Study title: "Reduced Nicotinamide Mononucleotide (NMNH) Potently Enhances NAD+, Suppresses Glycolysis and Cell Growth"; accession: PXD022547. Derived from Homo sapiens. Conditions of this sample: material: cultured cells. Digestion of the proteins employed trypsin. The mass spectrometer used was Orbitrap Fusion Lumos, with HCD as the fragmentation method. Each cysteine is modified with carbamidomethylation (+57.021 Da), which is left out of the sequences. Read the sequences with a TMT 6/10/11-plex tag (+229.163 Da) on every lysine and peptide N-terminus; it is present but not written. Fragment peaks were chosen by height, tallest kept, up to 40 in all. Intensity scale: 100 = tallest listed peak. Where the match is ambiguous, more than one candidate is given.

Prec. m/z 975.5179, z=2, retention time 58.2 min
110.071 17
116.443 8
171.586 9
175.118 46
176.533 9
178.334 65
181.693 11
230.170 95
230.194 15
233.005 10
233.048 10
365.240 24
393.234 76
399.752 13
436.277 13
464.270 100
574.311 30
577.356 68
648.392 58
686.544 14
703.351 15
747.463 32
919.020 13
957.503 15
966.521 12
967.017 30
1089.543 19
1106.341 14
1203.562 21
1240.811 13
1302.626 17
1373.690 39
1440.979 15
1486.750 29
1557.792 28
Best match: YAIAVNDLGTEYVHR
Probability correct: 0.99
PTMs: only the fixed ones | Theoretical neutral mass: 1949.0210 Da | Intensity explained: 76% | Backbone bonds with an ion: 9 of 14 | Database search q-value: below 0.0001 | Taxon: Homo sapiens
Fragment assignments:
imm H	110.071
y1	175.118
cleaved tag	230.170
a1	365.240
b1	393.234
a2	436.277
b2	464.270
y4	574.311
b3	577.356
b4	648.392
y5	703.351
b5	747.463
prec-H2O++	966.521
prec-NH3++	967.017
y9	1089.543
y10	1203.562
y11	1302.626
y12	1373.690
y13	1486.750
y14	1557.792